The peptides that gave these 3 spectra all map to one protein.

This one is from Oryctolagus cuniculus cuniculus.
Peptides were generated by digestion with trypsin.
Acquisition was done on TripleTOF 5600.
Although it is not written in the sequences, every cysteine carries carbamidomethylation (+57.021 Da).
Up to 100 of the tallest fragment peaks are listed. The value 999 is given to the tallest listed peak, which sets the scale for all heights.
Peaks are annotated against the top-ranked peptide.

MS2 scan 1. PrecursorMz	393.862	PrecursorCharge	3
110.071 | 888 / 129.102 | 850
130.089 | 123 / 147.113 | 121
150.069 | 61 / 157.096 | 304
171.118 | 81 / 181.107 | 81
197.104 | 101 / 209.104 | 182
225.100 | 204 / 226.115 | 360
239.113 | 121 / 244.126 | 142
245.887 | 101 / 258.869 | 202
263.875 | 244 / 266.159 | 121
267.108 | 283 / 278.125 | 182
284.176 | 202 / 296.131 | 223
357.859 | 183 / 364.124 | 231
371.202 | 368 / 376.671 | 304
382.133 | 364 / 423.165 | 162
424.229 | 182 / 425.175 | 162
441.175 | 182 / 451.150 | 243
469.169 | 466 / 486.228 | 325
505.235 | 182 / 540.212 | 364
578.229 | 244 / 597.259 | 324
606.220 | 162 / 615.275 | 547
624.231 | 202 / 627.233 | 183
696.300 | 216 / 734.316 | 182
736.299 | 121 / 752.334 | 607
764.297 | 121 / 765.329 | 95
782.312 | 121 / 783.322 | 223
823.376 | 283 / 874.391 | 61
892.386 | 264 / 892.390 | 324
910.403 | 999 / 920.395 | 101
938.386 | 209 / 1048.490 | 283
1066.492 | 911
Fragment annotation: {"imm. H": 110.071, "y1-H2O+": 129.102, "y1-NH3+": 130.089, "y1+": 147.113, "int GV": 157.096, "int AH-CO": 181.107, "int SH-CO": 197.104, "int AH": 209.104, "int SH": 225.100, "int HE-CO": 239.113, "int HE": 267.108, "y2+": 284.176, "y3+": 371.202, "y6++": 376.671, "int SAHE": 425.175, "int HEDS": 469.169, "y4+": 486.228, "y9++": 505.235, "y5-H2O+": 597.259, "y5+": 615.275, "y6-H2O+": 734.316, "y6+": 752.334, "y7+": 823.376, "y8-H2O+": 892.390, "y8+": 910.403, "y10-H2O+": 1048.490, "y10+": 1066.492}
Likeliest peptide: IGVSAHEDSHK
Conf.: 0.99

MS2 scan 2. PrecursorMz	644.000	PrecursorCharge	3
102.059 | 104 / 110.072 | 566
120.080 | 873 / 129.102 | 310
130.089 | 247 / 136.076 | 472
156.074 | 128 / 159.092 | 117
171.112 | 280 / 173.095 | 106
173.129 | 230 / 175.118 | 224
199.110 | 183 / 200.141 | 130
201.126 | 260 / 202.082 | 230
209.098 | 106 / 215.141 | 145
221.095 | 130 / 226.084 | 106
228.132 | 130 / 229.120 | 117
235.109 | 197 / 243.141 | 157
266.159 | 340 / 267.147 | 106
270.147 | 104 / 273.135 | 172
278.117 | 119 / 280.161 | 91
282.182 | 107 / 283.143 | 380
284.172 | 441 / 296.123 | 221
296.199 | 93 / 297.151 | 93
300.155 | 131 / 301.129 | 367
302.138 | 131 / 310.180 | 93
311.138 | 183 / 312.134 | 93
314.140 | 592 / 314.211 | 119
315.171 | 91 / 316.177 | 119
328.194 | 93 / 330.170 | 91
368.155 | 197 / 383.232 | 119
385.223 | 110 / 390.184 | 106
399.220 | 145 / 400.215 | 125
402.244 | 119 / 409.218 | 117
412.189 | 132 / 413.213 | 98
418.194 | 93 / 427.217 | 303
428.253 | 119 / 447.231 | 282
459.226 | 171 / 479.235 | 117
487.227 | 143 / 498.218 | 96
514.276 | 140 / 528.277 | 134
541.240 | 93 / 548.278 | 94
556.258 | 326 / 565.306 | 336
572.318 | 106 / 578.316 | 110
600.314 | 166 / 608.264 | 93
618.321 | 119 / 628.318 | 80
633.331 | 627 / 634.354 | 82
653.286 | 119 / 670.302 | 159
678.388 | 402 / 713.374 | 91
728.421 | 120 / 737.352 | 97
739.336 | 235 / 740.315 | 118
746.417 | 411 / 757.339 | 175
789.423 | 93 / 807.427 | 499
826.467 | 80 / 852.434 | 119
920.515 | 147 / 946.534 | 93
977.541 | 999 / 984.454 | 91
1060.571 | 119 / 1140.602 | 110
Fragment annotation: {"imm. H": 110.072, "y1-H2O+": 129.102, "imm. Y": 136.076, "a2+": 171.112, "b2+": 199.110, "y2-H2O+": 266.159, "y2-NH3+": 267.147, "y2+": 284.172, "b3-H2O+": 296.123, "b3+": 314.140, "a4+": 399.220, "b4+": 427.217, "y3+": 447.231, "int SVYH": 487.227, "b5+": 556.258, "y5+": 633.331, "b6-NH3+": 653.286, "b6+": 670.302, "y6-H2O+": 728.421, "b7-H2O+": 739.336, "b7-NH3+": 740.315, "y6+": 746.417, "b7+": 757.339, "y8+": 946.534, "b9+": 984.454, "y9+": 1060.571}
Likeliest peptide: PTDLENSLNSIISVYHK
Conf.: 0.99

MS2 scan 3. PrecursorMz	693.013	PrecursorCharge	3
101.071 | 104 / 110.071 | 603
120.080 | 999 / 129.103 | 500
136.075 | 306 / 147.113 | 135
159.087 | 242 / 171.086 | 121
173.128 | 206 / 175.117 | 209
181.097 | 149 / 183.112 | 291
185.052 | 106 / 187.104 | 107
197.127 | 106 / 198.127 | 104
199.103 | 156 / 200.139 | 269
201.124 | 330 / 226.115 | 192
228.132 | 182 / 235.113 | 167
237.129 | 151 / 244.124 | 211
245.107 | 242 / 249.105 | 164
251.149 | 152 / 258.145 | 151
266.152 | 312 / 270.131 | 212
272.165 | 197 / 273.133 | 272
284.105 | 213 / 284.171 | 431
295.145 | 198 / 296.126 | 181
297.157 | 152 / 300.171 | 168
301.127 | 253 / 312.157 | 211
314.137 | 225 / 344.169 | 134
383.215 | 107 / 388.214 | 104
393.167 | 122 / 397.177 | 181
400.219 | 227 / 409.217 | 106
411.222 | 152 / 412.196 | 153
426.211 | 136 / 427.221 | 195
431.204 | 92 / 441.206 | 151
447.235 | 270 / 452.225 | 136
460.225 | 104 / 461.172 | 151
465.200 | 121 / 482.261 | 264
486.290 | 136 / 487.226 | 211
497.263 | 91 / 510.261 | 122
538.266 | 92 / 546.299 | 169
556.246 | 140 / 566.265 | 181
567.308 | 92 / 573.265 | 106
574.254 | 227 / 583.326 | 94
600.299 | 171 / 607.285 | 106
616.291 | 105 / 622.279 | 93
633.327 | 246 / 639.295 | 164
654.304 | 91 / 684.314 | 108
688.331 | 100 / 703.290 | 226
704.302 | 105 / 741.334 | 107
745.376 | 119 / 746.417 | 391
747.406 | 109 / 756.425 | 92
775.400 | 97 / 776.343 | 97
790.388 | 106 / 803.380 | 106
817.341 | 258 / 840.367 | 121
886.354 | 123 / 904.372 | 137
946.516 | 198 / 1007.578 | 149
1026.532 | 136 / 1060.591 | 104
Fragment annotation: {"imm. H": 110.071, "y1-H2O+": 129.103, "imm. Y": 136.075, "y1+": 147.113, "b2-CH4SO+": 181.097, "y2+": 284.171, "int PTD-H2O": 296.126, "int PTD": 314.137, "int PTDL": 427.221, "y3+": 447.235, "b4+": 461.172, "int SVYH": 487.226, "y4+": 546.299, "b5-H2O+": 556.246, "b5+": 574.254, "y5+": 633.327, "b6-CH4SO+": 639.295, "b6+": 703.290, "y6+": 746.417, "b7+": 817.341, "b8-CH4SO+": 840.367, "b8-H2O+": 886.354, "b8+": 904.372, "y9+": 1060.591}
Likeliest peptide: M(+15.99)PTDLENSLNSIISVYHK
Conf.: 0.99

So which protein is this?
Protein S100 (S100A8, G1SXG6).

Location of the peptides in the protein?
MPTDLENSLNSIISVYHK (1-18), PTDLENSLNSIISVYHK (2-18), IGVSAHEDSHK (78-88).

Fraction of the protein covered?
In residues: 29 of 89, or 33%.